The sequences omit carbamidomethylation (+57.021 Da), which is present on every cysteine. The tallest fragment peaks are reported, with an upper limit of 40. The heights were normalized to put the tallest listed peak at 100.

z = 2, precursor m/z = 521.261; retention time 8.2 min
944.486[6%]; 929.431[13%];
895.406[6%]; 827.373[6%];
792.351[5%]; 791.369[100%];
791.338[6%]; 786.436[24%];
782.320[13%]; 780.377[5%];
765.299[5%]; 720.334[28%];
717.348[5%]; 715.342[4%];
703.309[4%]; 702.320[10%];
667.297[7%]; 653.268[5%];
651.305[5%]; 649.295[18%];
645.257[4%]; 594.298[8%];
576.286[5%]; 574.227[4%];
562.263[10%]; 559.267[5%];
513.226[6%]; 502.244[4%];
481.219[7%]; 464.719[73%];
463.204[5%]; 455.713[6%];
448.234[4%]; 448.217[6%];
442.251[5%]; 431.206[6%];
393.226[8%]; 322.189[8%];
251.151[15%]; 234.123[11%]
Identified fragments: 251.151 -> b2, 322.189 -> b3, 393.226 -> b4, 448.217 -> y3, 455.713 -> y8-H2O++, 464.719 -> y8++, 562.263 -> y4, 576.286 -> b6-H2O, 594.298 -> b6, 649.295 -> y5, 702.320 -> y6-H2O, 703.309 -> y6-NH3, 720.334 -> y6, 780.377 -> b7, 791.369 -> y7, 895.406 -> b8
Candidate: IHAASNWDK (99%)
PTMs: none | Formula: C46H68N14O14

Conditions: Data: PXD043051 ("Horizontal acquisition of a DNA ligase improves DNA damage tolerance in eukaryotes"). The sample analysed here came from Adineta vaga. Sample details: material: whole animal soluble protein extract. The protease used was trypsin. Spectrometer: timsTOF Pro.